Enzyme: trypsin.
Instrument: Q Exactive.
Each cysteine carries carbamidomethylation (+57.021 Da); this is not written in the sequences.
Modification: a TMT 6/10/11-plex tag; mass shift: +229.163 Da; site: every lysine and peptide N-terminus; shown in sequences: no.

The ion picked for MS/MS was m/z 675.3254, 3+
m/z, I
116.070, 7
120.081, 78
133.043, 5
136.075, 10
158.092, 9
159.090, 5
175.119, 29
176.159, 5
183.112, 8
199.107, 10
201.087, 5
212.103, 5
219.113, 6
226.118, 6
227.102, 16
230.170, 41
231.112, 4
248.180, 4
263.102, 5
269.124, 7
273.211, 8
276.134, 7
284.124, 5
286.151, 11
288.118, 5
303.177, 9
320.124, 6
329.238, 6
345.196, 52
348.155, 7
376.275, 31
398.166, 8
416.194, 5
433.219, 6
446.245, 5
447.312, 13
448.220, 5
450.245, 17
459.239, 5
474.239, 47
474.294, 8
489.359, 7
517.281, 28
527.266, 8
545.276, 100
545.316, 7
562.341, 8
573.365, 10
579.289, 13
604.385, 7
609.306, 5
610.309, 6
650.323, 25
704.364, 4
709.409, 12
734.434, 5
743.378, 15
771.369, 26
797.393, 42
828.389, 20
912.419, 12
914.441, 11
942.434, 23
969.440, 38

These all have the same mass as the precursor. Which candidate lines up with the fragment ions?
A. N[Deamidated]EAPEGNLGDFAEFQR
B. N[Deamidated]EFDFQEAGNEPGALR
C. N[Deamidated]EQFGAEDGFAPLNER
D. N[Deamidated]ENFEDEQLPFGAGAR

A, peptide N[Deamidated]EAPEGNLGDFAEFQR.

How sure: 99%
Assignments:
mz,ion
120.081,imm(F)
158.092,y1-NH3
175.119,y1
199.107,int. PE-CO
201.087,int. EA
219.113,int. FA
227.102,int. PE
230.170,tag ion
263.102,int. DF
276.134,int. FQ
284.124,int. PEG
286.151,y2-NH3
303.177,y2
320.124,int. GDF
345.196,b1
348.155,int. FAE
398.166,int. PEGN
433.219,y3-NH3
446.245,a2
450.245,y3
474.239,b2
517.281,a3
527.266,b3-H2O
545.276,b3
579.289,y4
650.323,y5
743.378,a5
771.369,b5
797.393,y6
828.389,b6
912.419,y7
914.441,a7
942.434,b7
969.440,y8